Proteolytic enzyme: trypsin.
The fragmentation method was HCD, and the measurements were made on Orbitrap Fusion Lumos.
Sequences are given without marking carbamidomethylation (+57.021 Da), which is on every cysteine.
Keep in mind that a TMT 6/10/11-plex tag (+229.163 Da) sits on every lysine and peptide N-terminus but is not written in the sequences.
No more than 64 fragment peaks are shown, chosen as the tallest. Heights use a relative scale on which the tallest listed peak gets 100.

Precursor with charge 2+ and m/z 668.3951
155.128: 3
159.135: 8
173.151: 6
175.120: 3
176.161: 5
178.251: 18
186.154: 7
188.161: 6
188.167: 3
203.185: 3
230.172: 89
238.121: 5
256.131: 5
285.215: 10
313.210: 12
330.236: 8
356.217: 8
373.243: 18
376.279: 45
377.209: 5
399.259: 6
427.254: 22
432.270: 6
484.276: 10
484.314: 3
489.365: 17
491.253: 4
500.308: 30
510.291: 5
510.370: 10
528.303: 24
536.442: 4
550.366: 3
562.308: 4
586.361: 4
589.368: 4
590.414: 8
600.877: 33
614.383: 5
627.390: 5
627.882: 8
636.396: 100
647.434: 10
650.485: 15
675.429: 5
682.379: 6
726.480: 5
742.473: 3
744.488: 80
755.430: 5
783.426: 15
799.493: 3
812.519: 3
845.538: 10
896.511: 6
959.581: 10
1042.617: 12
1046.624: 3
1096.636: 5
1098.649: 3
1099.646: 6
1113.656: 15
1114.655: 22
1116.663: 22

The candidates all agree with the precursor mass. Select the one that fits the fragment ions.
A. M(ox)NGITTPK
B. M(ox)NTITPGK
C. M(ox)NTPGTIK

C - M(ox)NTPGTIK. Matched b and y ions: 6 for A, 6 for B and 9 for C.

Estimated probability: 99%
Peak annotations: 636.40 -> parent-CH4SO++; 230.17 -> tag ion; 744.49 -> y5+; 376.28 -> y1+; 528.30 -> b3-CH4SO+; 427.25 -> b2-CH4SO+; 489.37 -> y2+; 783.43 -> b6-CH4SO+; 959.58 -> y7+; 647.43 -> y4+; 845.54 -> y6+; 590.41 -> y3+; 896.51 -> b7-CH4SO+; 682.38 -> b5-CH4SO+; 238.12 -> internal TPG-H2O; 256.13 -> internal TPG; 726.48 -> y5-H2O+; 377.21 -> b1+; 491.25 -> b2+